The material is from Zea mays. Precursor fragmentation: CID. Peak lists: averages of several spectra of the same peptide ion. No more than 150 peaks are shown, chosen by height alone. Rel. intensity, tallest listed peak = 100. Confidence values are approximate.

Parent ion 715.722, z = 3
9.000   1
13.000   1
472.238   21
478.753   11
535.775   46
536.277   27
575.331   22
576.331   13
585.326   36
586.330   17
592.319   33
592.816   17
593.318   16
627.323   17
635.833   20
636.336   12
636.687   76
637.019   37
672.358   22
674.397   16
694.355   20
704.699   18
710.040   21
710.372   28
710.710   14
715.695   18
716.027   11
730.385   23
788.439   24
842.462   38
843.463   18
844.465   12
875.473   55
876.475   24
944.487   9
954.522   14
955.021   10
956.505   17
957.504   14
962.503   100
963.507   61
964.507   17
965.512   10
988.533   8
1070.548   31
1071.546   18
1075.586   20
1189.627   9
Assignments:
m/z 472.24: b4
m/z 478.75: b9²⁺
m/z 535.78: b10²⁺
m/z 536.28: b10²⁺ 13C
m/z 575.33: y5
m/z 576.33: y5 13C
m/z 585.33: b5
m/z 586.33: b5 13C
m/z 592.32: b11²⁺
m/z 592.82: b11²⁺ 13C
m/z 593.32: b11²⁺ 13C2
m/z 627.32: b12-NH3²⁺
m/z 635.83: b12²⁺
m/z 636.34: b12²⁺ 13C
m/z 672.36: b6
m/z 674.40: y6
m/z 710.04: parent-NH3³⁺
m/z 710.37: parent-NH3³⁺ 13C
m/z 710.71: parent-NH3³⁺ 13C2
m/z 788.44: y7
m/z 842.46: b8
m/z 843.46: b8 13C
m/z 844.47: b8 13C2
m/z 875.47: y8
m/z 876.48: y8 13C
m/z 944.49: y9-H2O
m/z 956.51: b9
m/z 957.50: b9 13C
m/z 962.50: y9
m/z 963.51: y9 13C
m/z 964.51: y9 13C2
m/z 965.51: y9 13C3
m/z 1070.55: b10
m/z 1071.55: b10 13C
m/z 1075.59: y10
m/z 1189.63: y11
Matches:
1. RDSIISGLNNLSSNVSEVLK (prob. 99%)
Modifications: none; Chemical formula: C90H157N27O33; Explained intensity: 79%; Order not fixed by the main ion series: R1-I4, G7-L8, S16-K20